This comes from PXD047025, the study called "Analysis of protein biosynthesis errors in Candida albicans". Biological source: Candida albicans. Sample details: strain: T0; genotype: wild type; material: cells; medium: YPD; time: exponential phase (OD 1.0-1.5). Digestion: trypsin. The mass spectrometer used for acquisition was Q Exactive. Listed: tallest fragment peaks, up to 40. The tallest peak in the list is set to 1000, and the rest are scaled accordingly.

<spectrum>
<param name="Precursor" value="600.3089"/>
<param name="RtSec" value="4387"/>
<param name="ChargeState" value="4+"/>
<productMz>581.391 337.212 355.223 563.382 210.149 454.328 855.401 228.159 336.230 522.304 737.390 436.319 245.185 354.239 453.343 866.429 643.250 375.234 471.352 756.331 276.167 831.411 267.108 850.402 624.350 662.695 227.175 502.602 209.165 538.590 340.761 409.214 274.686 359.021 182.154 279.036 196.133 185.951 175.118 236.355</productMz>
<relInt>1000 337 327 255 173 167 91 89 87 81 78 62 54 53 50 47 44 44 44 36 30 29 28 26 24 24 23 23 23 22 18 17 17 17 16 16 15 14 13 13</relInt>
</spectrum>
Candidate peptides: {"HEGGFDLVHIKDALENTFVTR": 0.99}
Chemical formula: C107H164N30O33
Matched intensity: 15%
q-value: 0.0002
Measured neutral mass: 2397.206 Da
Order not fixed by the main ion series: H1-E2, G3-F5, H9-L14, N16-T17
Assignments:
- 175.118: y1
- 267.108: b2
- 276.167: y2
- 375.234: y3
- 522.304: y4
- 624.350: y16^3
- 643.250: b6
- 737.390: y6
- 756.331: b7
- 831.411: b15^2
- 855.401: b8
- 866.429: y7